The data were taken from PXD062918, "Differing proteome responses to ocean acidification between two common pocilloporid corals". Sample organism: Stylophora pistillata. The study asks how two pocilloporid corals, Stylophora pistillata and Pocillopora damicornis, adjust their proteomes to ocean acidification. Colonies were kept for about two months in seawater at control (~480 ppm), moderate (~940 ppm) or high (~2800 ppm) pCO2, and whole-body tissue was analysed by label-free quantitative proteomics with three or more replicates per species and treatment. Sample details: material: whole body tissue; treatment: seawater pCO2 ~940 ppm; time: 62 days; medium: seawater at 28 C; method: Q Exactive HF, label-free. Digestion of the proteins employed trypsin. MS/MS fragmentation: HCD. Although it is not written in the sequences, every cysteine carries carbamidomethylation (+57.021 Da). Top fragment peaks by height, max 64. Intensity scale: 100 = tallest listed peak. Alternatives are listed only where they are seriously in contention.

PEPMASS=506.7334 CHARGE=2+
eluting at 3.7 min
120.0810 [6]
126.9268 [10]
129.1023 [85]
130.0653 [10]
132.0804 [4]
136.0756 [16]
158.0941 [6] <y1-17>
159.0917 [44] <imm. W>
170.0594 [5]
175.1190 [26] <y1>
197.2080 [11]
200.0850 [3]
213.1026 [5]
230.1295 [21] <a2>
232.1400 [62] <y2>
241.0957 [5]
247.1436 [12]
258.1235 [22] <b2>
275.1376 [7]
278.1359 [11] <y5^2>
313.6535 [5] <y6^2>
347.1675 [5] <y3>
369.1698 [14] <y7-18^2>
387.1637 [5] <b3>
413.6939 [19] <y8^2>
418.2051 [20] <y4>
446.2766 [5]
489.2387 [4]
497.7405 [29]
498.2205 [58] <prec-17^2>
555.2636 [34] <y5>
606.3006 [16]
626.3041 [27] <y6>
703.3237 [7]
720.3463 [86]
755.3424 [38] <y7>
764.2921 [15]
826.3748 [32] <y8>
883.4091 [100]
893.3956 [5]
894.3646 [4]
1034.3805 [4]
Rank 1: WAEAHADGR 99%
Elemental formula: C43H61N15O14 | Calculated mass: 1011.4522 Da | Backbone bonds with an ion: 8 of 8 | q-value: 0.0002 | Organism: Stylophora pistillata | Observed mass: 1011.452 Da | Residues the ladder does not order: none